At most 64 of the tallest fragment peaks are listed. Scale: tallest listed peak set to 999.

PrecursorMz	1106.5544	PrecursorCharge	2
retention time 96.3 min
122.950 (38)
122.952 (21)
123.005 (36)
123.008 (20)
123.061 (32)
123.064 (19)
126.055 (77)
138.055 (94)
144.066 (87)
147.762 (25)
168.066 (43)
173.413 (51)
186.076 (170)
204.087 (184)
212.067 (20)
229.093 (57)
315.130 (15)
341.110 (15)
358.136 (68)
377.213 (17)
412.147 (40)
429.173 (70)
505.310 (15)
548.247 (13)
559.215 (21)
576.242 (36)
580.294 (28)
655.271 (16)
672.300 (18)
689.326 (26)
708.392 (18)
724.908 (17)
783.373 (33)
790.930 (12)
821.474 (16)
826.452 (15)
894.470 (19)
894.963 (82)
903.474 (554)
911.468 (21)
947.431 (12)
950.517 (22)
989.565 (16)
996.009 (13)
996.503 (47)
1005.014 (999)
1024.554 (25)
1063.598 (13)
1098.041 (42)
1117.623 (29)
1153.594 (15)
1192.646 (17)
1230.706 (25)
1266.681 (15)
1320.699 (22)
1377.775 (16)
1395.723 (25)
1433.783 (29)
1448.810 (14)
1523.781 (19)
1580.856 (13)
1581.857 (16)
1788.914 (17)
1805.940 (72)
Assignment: NNEAFLQELELKT(hexnac)T(hexnac)R
Match probability: 80%
Competing matches: -
Peak assignments: 429.173 b4; 358.136 b3; 229.093 b2; 1098.041 prec-NH3++; 412.147 b4-NH3; 576.242 b5; 783.373 y3; 689.326 b6; 1395.723 y8; 1024.554 y5; 559.215 b5-NH3; 911.468 y4; 212.067 b2-NH3; 1523.781 y9; 672.300 b6-NH3; 1266.681 y7; 341.110 b3-NH3; 1153.594 y6; 548.247 a5

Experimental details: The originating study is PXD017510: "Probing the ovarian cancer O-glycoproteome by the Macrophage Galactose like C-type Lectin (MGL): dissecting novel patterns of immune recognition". The origin of the sample is Homo sapiens. Recorded for this sample: strain: OVCAR-3; material: secretome (conditioned culture medium); genotype: COSMC knockout (SimpleCell); medium: RPMI 1640 with 10% fetal calf serum; health: ovarian cancer; extract: VVA lectin weak affinity chromatography Tn-glycopeptide enrichment. The protease here was trypsin. Fragmentation was carried out by HCD, with Orbitrap Fusion as the instrument.